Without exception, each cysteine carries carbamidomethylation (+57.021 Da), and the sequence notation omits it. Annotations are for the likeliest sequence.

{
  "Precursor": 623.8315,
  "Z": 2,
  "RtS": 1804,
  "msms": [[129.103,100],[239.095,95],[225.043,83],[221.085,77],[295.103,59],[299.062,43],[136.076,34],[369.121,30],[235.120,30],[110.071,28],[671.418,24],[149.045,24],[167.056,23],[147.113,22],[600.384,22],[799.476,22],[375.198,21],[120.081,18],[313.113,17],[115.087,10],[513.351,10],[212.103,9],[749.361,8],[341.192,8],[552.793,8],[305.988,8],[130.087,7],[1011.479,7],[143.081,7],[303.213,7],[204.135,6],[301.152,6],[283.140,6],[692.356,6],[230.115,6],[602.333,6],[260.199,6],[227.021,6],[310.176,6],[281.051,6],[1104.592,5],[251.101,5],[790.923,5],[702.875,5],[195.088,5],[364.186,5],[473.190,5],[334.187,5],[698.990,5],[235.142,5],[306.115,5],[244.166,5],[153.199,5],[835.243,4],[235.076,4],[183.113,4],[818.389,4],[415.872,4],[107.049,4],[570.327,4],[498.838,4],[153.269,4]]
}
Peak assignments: y1 (147.113) | y2 (303.213) | y4 (513.351) | y5 (600.384) | y6 (671.418) | y7 (799.476) | y10 (1104.592) | y10^2+ (552.793) | b1 (143.081) | b2 (230.115) | b3 (301.152) | y1-H2O (129.103) | y1-NH3 (130.087) | b2-H2O (212.103) | b3-H2O (283.140) | a1 (115.087)
Best match: (carb)-VSAM(ox)QASPIRK
Posterior probability: 0.85
Not ruled out: another sequence or form (0.15)
Formula: C51H91N17O17S
Calculated monoisotopic mass: 1245.6500 Da
Precursor error: -1.2 ppm
Intensity explained: 27%
Backbone bonds with an ion: 9 of 10
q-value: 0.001
Source protein: Aminotransferase (aspB, Q18BK6)
Location: 7-17
Organism: Clostridioides difficile
Residues whose order the peaks leave open: P8-I9

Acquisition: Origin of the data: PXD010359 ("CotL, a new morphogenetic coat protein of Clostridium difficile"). Species of origin: Clostridioides difficile 630. Experimental condition: strain: 630; material: spores; extract: total spore proteins, urea 8 M. enzyme=trypsin. Peptides were fragmented with HCD and the spectra were recorded on Q Exactive HF.